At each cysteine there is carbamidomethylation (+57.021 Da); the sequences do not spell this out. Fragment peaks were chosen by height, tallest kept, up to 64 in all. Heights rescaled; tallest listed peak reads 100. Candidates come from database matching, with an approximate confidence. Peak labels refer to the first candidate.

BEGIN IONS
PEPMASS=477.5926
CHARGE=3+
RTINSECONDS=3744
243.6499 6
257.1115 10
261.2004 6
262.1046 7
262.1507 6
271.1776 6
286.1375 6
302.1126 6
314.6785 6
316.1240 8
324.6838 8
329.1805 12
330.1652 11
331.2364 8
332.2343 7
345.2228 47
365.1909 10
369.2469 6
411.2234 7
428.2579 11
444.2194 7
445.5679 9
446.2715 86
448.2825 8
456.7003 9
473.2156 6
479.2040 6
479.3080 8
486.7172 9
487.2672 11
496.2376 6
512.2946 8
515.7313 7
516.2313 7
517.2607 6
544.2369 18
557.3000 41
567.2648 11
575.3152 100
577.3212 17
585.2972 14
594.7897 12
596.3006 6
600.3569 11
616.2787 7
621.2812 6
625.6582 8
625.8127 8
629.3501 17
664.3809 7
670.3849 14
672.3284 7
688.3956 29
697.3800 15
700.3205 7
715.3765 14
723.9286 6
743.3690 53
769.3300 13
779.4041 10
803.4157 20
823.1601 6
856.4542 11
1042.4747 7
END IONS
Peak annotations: 271.18 (y2-NH3) | 314.68 (b5^2) | 329.18 (b3) | 345.22 (y3) | 428.26 (y4-H2O) | 444.22 (internal KEW) | 446.27 (y4) | 544.24 (internal EWLD) | 557.30 (y5-H2O) | 575.32 (y5) | 670.38 (y6-H2O) | 688.40 (y6) | 715.38 (a6) | 743.37 (b6) | 803.42 (y7) | 856.45 (b7)
Assignment: AKEWLDIETGLR - near certain, 99%
Matched intensity: 54%; Organism: Flavobacterium johnsoniae; Order taken from the database: A1-E3, W4-L5, G10-R12
Another precursor seems to contribute: MLHNASDWFAIK/3 at m/z 478.24, with 567.26 (b5) | 664.38 (y5) | 769.33 (b7) | 779.40 (y6)

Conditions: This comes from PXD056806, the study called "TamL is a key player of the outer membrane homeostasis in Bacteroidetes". organism=Flavobacterium johnsoniae. The peptides result from digestion with trypsin. Acquired on timsTOF Pro.